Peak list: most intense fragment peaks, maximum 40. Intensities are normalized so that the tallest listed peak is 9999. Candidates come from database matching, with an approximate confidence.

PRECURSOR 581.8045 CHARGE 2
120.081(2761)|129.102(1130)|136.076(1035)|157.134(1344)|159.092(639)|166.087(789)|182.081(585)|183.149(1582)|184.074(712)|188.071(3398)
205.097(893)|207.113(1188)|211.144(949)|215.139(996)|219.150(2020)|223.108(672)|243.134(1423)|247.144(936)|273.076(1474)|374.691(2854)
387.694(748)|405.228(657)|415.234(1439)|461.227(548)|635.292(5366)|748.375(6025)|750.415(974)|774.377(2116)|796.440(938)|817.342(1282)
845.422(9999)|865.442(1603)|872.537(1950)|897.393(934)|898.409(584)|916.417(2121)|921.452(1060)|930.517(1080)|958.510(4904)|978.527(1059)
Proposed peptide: REHPDLPLW 99%
Mods: none
Mass error: +1.2 ppm
Bond coverage: 4 of 8
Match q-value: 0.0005
Protein: PHD finger protein 20 (PHF20, Q9BVI0)
Protein positions: 769-777
Taxon: Homo sapiens
Measured neutral mass: 1161.594 Da
Identified fragments:
120.081(2761) <n/a>|129.102(1130) <n/a>|136.076(1035) <n/a>|157.134(1344) <n/a>|159.092(639) <Imm-W>|166.087(789) <n/a>|182.081(585) <n/a>|183.149(1582) <internal LP-CO>|184.074(712) <n/a>|188.071(3398) <n/a>
205.097(893) <y1>|207.113(1188) <n/a>|211.144(949) <internal LP>|215.139(996) <n/a>|219.150(2020) <n/a>|223.108(672) <n/a>|243.134(1423) <n/a>|247.144(936) <n/a>|273.076(1474) <n/a>|374.691(2854) <b6(2+)>
387.694(748) <n/a>|405.228(657) <n/a>|415.234(1439) <y3>|461.227(548) <n/a>|635.292(5366) <b5>|748.375(6025) <b6>|750.415(974) <n/a>|774.377(2116) <n/a>|796.440(938) <n/a>|817.342(1282) <n/a>
845.422(9999) <b7>|865.442(1603) <n/a>|872.537(1950) <n/a>|897.393(934) <n/a>|898.409(584) <n/a>|916.417(2121) <n/a>|921.452(1060) <n/a>|930.517(1080) <a8>|958.510(4904) <b8>|978.527(1059) <n/a>

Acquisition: Origin (species): Homo sapiens. Experimental condition: material: primary tumor tissue (sigmoid colon); clinical group: colon adenocarcinoma; extract: HLA class I peptides (W6/32 immunoprecipitation). Digestion enzyme: none used. Data were collected on Orbitrap Ascend.